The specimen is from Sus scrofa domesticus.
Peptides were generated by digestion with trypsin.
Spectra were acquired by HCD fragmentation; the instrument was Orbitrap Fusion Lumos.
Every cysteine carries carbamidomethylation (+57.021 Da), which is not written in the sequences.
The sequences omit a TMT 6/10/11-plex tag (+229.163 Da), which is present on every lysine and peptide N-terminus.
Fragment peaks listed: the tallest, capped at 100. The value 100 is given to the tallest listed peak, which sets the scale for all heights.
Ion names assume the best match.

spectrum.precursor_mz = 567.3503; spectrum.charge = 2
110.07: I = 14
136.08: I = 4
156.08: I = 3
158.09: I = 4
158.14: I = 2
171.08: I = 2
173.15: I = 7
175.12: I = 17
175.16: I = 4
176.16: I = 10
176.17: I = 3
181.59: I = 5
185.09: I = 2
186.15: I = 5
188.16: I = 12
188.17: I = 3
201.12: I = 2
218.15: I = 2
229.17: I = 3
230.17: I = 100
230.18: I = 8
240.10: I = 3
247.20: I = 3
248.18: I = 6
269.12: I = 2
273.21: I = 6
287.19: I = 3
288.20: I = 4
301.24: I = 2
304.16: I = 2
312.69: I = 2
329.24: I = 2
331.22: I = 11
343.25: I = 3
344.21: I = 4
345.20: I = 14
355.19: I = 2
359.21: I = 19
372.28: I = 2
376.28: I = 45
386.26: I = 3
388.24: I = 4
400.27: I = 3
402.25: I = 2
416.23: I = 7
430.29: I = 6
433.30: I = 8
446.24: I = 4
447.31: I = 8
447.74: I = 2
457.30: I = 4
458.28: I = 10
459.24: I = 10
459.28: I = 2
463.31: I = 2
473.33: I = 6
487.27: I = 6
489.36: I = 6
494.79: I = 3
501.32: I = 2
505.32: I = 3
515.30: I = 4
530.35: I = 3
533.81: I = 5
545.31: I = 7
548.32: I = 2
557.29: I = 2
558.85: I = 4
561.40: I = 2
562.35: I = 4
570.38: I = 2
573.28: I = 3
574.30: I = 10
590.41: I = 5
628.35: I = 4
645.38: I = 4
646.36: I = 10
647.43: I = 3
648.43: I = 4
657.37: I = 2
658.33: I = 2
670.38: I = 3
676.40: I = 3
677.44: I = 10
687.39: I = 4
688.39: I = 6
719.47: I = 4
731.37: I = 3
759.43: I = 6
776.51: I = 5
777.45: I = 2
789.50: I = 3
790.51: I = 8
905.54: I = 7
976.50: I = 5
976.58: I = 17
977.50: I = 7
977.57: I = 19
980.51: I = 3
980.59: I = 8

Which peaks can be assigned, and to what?
intact tag	230.17
y1	376.28
b1	345.20
b4	574.30
y2	447.31
b2	416.23
y2-NH3	430.29
b3	487.27
b5	687.39
a2	388.24
y4	647.43
y6	789.50
a3	459.28

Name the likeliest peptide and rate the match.
1. DAASLAK [99%]

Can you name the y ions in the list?
y1, y2, y4 and y6.

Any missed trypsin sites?
There are none.